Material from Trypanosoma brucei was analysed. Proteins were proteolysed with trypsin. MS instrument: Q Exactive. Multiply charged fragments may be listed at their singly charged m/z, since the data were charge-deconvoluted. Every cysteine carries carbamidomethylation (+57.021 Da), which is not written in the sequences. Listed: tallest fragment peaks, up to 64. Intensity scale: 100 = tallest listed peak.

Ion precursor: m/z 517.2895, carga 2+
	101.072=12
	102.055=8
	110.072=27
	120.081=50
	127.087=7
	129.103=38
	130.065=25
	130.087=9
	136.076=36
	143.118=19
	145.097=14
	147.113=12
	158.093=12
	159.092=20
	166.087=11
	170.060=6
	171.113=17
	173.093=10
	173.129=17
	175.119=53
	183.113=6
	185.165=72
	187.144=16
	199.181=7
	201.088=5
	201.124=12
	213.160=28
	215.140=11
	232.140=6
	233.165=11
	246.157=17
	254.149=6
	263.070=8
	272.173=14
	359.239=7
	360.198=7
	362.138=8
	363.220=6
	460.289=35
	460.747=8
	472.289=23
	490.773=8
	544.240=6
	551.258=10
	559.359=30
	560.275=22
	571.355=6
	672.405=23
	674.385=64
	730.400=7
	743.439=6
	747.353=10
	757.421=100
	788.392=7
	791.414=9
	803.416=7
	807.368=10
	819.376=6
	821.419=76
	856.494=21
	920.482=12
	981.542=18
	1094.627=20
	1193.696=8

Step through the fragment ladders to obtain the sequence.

Since the precursor at m/z 517.2895 has charge 2+, its neutral mass is 1032.564 Da.

y ladder, starting at 19.018 for water plus a proton, read from the C-terminus:
y1 175.119: +156.101 = R
y2 246.157: +71.038 = A
y3 359.239: +113.082 = L/I
y4 460.289: +101.050 = T
y5 559.359: +99.070 = V
y6 674.385: +115.026 = D
y7 821.419: +147.034 = M(+15.99)
y8 920.482: +99.063 = V
Going from the last y ion to the whole peptide (MH+): 113.09 = L/I

b-ion series, N-terminus onward, starting at 1.007 (a proton):
b2 213.160: +212.153 = a gap (could be L/I + V, in either order)
b3 360.198: +147.038 = M(+15.99)

Matched peptide: IVM[Oxidation]DVTIAR. Calculated mass: 1032.564 Da. The mass differences alone cannot distinguish L from I.

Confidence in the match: 99%
What each peak is:
m/z 158.093: y(1)-NH3
m/z 175.119: y(1)
m/z 185.165: a(2)
m/z 213.160: b(2)
m/z 246.157: y(2)
m/z 359.239: y(3)
m/z 360.198: b(3)
m/z 362.138: internal-VM[Oxidation]D
m/z 460.289: y(4)
m/z 460.747: y(8)++
m/z 559.359: y(5)
m/z 674.385: y(6)
m/z 757.421: y(7)-CH4SO
m/z 803.416: y(7)-H2O
m/z 821.419: y(7)
m/z 856.494: y(8)-CH4SO
m/z 920.482: y(8)